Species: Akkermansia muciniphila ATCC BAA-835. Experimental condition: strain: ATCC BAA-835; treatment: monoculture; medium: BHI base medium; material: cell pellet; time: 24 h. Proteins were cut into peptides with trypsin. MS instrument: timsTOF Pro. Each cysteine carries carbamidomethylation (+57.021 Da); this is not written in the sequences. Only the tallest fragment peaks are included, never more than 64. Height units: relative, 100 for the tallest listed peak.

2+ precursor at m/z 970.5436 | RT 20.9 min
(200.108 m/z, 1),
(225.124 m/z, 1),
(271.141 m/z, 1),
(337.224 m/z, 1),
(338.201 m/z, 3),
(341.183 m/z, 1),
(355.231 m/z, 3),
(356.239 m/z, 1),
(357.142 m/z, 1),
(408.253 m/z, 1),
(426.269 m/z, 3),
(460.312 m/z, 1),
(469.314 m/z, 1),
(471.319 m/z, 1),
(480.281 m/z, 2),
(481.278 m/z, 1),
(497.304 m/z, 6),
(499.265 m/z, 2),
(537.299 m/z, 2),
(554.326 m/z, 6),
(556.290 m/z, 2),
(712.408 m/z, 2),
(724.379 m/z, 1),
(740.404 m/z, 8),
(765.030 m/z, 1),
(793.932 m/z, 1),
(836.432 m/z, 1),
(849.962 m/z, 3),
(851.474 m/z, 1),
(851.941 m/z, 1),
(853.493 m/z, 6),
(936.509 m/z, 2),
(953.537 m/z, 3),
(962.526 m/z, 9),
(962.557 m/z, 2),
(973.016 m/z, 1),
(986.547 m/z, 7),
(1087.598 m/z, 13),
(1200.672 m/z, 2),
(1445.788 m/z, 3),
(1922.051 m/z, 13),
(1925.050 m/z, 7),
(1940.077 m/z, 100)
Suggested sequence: QLLAAGWLTPEETAALKK
Confidence: 0.90
Chemical formula: C89H146N22O26
Theoretical neutral mass: 1939.0779 Da
Precursor error: -2.7 ppm
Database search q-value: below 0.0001
Source protein: 2-oxoisovalerate dehydrogenase subunit alpha (Amuc_0887, B2UQI5)
Residues: 261-278
Order not shown by the fragments: Q1-L2, P10-K18
Peak labels: 225.124 = b2-NH3; 337.224 = b3-H2O; 338.201 = b3-NH3; 355.231 = b3; 408.253 = b4-H2O; 426.269 = b4; 469.314 = a5; 480.281 = b5-NH3; 497.304 = b5; 537.299 = b6-NH3; 554.326 = b6; 712.408 = a7; 740.404 = b7; 849.962 = y16 2+; 853.493 = b8; 936.509 = b9-H2O; 986.547 = y9; 1087.598 = y10; 1200.672 = y11; 1940.077 = parent